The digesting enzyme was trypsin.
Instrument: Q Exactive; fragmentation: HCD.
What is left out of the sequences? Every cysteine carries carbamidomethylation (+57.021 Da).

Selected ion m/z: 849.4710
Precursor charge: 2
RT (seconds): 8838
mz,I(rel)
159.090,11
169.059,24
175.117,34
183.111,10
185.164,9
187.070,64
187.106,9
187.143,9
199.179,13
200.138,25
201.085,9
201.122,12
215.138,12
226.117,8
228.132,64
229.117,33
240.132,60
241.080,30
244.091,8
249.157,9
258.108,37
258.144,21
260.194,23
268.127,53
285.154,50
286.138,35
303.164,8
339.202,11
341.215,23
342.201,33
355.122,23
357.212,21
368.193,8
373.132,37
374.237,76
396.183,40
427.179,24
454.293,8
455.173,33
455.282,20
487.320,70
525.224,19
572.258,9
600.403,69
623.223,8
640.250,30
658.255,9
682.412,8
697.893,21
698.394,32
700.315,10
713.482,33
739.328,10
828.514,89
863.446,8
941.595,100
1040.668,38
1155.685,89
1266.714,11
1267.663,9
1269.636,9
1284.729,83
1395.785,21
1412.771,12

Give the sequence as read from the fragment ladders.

The uncharged mass of the precursor at m/z 849.4710 (2+) is 1696.927 Da.

y series read C-terminus first; origin at water plus a proton (19.018):
y2 260.194: +241.176 = perhaps K + L/I (order unknown)
y3 374.237: +114.043 = N
y4 487.320: +113.083 = L/I
y5 600.403: +113.083 = L/I
y6 713.482: +113.079 = L/I
y7 828.514: +115.032 = D
y8 941.595: +113.081 = L/I
y9 1040.668: +99.073 = V
y10 1155.685: +115.017 = D
y11 1284.729: +129.044 = E
Between the last y ion and the whole peptide (MH+): 413.21 = a gap that this step does not resolve

b-ion ladder, read starting at the N-terminus, from a single proton (1.007):
b 187.070: +186.063 = perhaps W, or A + D, or E + G (order unknown)
b 286.138: +99.068 = V

Across the two ladders, b 286.138 to the complement of y 1284.729: 128.08 = Q

Partial sequence: {186.063}VQEDVLDLLLN{241.176}. Read L as L or I.

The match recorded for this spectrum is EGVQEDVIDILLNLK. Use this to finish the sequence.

EG accounts for the 186.063 gap (calc. 186.064).
LK accounts for the 241.176 gap (calc. 241.179).
The whole peptide comes to 1696.925 Da, against 1696.927 measured.

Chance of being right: 99%
Assigned peaks: 169.059 b2-H2O, 187.070 b2, 200.138 int VQ-CO, 201.122 int ID-CO, 228.132 int VQ, 229.117 int ID, 258.108 int QE, 258.144 a3, 260.194 y2, 268.127 b3-H2O, 285.154 int GVQ, 286.138 b3, 341.215 int LLN, 342.201 int IDI, 355.122 int QED-H2O, 357.212 y3-NH3, 373.132 int QED, 374.237 y3, 396.183 b4-H2O, 455.282 int IDIL, 487.320 y4, 525.224 b5-H2O, 600.403 y5, 640.250 b6-H2O, 697.893 y12-H2O(2+), 698.394 y12-H2O(2+) 13C, 713.482 y6, 828.514 y7, 941.595 y8, 1040.668 y9, 1155.685 y10, 1266.714 y11-H2O, 1284.729 y11